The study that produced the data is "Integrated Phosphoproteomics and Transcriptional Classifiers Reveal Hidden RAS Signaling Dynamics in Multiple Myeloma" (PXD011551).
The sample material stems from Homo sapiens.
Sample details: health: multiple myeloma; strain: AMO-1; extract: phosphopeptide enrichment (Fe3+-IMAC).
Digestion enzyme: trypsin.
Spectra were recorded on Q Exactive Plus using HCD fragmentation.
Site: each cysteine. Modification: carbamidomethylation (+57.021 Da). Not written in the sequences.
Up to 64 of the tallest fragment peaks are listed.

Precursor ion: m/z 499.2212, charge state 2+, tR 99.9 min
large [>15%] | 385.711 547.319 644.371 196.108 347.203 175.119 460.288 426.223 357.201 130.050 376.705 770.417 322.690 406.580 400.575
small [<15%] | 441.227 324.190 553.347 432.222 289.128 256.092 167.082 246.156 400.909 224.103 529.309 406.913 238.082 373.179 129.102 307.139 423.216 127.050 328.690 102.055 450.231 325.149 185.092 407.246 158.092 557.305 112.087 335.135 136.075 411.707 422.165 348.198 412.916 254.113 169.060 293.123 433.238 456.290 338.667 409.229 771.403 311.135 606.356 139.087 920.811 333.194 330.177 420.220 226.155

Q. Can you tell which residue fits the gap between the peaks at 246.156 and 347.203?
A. Delta = 101.047; match: threonine (T) (residue mass 101.048).

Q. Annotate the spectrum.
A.
102.055,a1
112.087,imm. R-NH3
130.050,b1
158.092,y1-NH3
167.082,internal PS-H2O
169.060,b2-H2O
175.119,y1
185.092,internal PS
246.156,y2
256.092,b3-H3PO4
322.690,y6^2
330.177,y3-NH3
347.203,y3
357.201,y7-H3PO4^2
385.711,y8-H3PO4^2
450.231,p-H3PO4^2
460.288,y4
529.309,y5-H2O
547.319,y5
644.371,y6
770.417,y8-H3PO4

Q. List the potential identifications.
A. [+42.0106]-SGS[+79.9663]PSLTAR
P(correct): 99%

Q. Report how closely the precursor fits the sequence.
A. The calculated value is m/z 499.2211, and the resulting error is +0.1 ppm.